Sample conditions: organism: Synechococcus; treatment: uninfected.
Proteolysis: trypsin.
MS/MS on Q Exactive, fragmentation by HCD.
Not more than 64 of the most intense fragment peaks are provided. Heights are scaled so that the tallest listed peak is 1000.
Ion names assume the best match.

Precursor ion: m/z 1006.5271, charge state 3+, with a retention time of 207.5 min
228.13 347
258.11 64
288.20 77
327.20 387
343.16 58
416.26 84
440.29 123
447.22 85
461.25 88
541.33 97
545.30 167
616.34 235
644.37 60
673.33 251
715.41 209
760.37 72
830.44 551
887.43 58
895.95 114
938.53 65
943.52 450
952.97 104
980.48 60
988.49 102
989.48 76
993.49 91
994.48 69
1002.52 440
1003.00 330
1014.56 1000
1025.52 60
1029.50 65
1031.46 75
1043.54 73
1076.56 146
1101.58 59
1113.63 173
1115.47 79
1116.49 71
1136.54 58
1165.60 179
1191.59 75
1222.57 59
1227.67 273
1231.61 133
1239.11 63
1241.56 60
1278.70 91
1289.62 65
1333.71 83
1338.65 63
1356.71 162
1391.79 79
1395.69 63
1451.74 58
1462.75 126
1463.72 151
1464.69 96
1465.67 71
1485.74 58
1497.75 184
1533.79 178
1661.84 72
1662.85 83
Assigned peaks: 288.20 -> y2, 416.26 -> y3, 545.30 -> y4, 616.34 -> y5, 715.41 -> y6, 830.44 -> y7, 943.52 -> y8, 1014.56 -> y9, 1113.63 -> y10, 1227.67 -> y11, 1356.71 -> y12, 1239.11 -> y23 2+, 228.13 -> b2, 327.20 -> b3, 440.29 -> b4, 541.33 -> b5, 1333.71 -> b13, 1462.75 -> b14, 1533.79 -> b15, 1661.84 -> b16, 895.95 -> b17 2+, 952.97 -> b18 2+, 887.43 -> b17-NH3 2+, 993.49 -> b19-H2O 2+, 1029.50 -> b20-NH3 2+, 258.11 -> int. QE, 343.16 -> int. ENV, 1662.85 -> b16 13C
Proposed peptide: [Carbamidomethyl]-GLVLTPHLGASTEEAQENVAIDVAEQIR 0.60
Observed mass: 3016.559 Da